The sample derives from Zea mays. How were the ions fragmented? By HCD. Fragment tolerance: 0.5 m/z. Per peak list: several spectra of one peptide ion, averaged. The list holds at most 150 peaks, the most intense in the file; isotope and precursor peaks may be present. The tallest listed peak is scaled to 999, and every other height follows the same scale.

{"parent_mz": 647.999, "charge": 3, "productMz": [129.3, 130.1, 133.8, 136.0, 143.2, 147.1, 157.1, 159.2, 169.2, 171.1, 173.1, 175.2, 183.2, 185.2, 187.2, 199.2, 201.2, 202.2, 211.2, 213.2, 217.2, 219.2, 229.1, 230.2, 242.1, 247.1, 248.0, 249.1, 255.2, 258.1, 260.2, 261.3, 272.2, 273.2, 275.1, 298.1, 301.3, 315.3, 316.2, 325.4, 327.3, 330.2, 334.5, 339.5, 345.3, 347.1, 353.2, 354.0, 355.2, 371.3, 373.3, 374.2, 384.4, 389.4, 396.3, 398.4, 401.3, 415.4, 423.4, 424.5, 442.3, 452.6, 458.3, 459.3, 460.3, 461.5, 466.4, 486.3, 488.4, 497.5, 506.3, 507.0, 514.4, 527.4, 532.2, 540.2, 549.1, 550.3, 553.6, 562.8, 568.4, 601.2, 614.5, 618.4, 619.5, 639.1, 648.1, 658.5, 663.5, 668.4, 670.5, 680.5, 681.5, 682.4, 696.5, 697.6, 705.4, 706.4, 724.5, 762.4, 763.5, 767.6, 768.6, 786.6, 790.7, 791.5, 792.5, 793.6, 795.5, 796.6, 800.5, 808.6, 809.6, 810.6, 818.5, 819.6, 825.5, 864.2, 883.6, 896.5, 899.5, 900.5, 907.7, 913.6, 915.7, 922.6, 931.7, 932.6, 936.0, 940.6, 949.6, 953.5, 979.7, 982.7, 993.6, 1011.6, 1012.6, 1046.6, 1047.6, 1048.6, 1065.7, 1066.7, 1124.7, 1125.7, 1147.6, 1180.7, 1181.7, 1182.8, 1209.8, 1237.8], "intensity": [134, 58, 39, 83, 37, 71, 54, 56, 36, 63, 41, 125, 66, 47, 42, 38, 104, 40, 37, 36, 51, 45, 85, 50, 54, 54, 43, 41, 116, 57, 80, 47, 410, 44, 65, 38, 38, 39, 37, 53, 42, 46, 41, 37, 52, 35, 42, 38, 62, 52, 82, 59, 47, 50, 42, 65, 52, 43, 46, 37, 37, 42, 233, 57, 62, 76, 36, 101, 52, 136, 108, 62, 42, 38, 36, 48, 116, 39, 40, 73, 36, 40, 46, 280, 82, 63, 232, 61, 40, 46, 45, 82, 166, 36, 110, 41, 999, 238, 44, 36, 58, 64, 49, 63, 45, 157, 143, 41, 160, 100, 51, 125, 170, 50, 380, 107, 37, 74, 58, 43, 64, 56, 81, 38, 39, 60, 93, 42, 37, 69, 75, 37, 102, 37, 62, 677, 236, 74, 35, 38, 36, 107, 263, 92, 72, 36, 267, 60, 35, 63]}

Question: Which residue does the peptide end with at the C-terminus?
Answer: Residue: arginine (R).

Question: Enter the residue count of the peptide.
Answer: 19 residues.

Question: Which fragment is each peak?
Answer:
* 705.4 = y6
* 1011.6 = b11
* 272.2 = y2
* 818.5 = y7
* 618.4 = y5
* 1124.7 = b12
* 706.4 = y6 iso1
* 1012.6 = b11 iso1
* 458.3 = y4
* 795.5 = b9
* 497.5 = b11-H2O 2+
* 175.2 = y1
* 255.2 = b4-H2O or y2-NH3
* 696.5 = b8
* 506.3 = b11 2+
* 819.6 = y7 iso1
* 201.2 = y3 2+
* 486.3 = b6
* 796.6 = b9 iso1
* 931.7 = y8
* 1125.7 = b12 iso1
* 680.5 = y12 2+
* 907.7 = y17 2+
* 1046.6 = y9
* 1147.6 = y10
* 1237.8 = b13
* 459.3 = y4 iso1
* 401.3 = y3
* 330.2 = b5
* 896.5 = b10
* 932.6 = y8 iso1
* 697.6 = b8 iso1
* 1047.6 = y9 iso1

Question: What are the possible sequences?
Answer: AGSGGRPIVTDLLSC[Carbamidomethyl]GEPR
Confidence in the match: 99%
Other contenders: n/a

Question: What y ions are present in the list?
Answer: y1, y2, y3, y4, y5, y6, y7, y8, y9, y10, y12 and y17.